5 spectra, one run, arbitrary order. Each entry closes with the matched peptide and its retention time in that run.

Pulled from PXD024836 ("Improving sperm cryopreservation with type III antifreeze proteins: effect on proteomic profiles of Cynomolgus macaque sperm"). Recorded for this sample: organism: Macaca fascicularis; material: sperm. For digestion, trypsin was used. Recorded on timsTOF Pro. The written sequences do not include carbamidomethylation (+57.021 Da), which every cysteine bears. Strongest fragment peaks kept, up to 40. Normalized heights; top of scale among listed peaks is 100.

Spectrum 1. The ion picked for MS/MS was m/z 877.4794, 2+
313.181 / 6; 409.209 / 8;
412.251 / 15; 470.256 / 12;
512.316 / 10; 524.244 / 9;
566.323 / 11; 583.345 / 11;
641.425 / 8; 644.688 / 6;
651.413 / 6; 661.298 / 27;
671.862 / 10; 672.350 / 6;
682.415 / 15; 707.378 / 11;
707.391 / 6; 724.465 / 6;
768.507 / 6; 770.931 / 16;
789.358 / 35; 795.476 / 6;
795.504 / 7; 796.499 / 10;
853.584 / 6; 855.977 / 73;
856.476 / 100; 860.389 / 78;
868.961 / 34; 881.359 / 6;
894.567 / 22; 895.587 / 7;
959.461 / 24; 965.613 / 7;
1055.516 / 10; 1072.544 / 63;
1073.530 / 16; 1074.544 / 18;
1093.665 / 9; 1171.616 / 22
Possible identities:
#1 VAGIAK[Carbamyl]VLVAQHDAYR [0.90]
Fragment annotation:
* 860.389 = y7
* 1072.544 = y9
* 789.358 = y6
* 868.961 = precursor-NH3^2
* 661.298 = y5
* 959.461 = y8
* 1171.616 = y10
* 894.567 = b9
* 412.251 = b5
* 682.415 = b7
* 707.378 = y12^2
* 583.345 = b6
* 566.323 = b6-NH3
* 671.862 = y11^2
* 1055.516 = y9-NH3
* 524.244 = y4
* 1093.665 = b11
* 409.209 = y3
* 795.504 = b8
* 965.613 = b10
tR = 38.4 min

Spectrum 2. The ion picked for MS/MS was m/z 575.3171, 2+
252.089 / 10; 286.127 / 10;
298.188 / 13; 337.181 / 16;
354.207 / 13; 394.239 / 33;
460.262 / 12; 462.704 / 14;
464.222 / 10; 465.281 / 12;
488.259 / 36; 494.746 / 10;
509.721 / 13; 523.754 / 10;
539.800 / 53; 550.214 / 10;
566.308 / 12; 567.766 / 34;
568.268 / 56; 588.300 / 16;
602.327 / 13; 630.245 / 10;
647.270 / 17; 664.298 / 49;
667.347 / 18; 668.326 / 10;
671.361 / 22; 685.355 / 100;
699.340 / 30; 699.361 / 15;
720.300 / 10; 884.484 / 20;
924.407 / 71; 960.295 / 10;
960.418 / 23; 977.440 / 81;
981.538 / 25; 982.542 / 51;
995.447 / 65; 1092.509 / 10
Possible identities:
#1 APPAKPPSTQR [0.99]
Fragment annotation:
* 685.355 = y6
* 539.800 = y10^2
* 488.259 = b10^2
* 394.239 = int(PPAK)
* 981.538 = y9
* 884.484 = y8
* 667.347 = y6-H2O
* 337.181 = b4
* 588.300 = y5
* 465.281 = b5
* 566.308 = precursor-H2O^2
* 668.326 = y6-NH3
tR = 6.1 min

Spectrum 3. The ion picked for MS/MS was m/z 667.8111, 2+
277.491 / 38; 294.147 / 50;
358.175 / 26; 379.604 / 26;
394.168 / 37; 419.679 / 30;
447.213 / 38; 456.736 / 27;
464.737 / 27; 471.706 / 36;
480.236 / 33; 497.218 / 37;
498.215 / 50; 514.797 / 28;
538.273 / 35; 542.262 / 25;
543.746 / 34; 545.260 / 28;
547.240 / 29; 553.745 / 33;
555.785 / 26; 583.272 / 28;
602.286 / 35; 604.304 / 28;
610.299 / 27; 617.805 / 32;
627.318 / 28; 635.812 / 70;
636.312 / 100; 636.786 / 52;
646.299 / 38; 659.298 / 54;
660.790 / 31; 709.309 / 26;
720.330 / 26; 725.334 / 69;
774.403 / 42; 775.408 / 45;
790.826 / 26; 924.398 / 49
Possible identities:
#1 MVEHLMNSVM[Oxidation]K [0.85]
#2 MVEHLM[Oxidation]NSVMK [0.10]
The site of the modification is ambiguous.
Fragment annotation for the first candidate:
* 636.312 = precursor-CH4SO^2 13C
* 635.812 = precursor-CH4SO^2
* 725.334 = y6
* 659.298 = precursor-NH3^2
* 294.147 = y2
* 924.398 = b8-H2O
* 497.218 = b4
* 471.706 = b8^2
* 602.286 = y10^2
* 419.679 = b7-NH3^2
* 610.299 = b5
tR = 13.7 min

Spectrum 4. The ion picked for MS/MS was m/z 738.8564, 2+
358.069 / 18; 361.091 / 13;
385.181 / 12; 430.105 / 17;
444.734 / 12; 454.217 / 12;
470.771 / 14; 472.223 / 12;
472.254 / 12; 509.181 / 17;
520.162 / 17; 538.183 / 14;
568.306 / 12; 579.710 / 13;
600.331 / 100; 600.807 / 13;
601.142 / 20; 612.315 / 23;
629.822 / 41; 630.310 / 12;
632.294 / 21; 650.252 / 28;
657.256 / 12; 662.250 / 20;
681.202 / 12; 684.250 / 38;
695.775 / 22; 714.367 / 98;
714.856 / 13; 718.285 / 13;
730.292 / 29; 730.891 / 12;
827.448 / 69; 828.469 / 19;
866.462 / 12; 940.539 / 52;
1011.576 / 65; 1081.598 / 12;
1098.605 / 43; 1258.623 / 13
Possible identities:
#1 MSCSALLNPNLEK [0.99]
Fragment annotation:
* 600.331 = y5
* 714.367 = y6
* 827.448 = y7
* 1011.576 = y9
* 940.539 = y8
* 1098.605 = y10
* 629.822 = y11^2
* 650.252 = b6
* 470.771 = y8^2
* 361.091 = b3-H2O
* 1258.623 = y11
* 1081.598 = y10-NH3
tR = 33.3 min

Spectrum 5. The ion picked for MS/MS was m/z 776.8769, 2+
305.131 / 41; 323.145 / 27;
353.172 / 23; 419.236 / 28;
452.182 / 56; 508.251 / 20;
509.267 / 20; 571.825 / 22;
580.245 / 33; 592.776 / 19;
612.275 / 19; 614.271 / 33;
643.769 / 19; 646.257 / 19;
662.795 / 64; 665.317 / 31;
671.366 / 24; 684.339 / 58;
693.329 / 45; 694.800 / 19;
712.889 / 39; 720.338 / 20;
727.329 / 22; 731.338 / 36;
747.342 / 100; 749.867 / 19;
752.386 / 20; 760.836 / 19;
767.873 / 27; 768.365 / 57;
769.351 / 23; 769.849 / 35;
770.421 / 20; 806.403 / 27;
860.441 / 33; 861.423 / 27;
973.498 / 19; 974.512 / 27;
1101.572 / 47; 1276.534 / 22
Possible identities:
#1 GQHEQLLNNLCAR [0.99]
Fragment annotation:
* 747.342 = y6
* 684.339 = y11^2
* 768.365 = precursor-NH3^2
* 452.182 = b4
* 1101.572 = y9
* 693.329 = b6
* 305.131 = b3-H2O
* 580.245 = b5
* 860.441 = y7
* 323.145 = b3
* 806.403 = b7
* 767.873 = precursor-H2O^2
* 973.498 = y8
tR = 38.4 min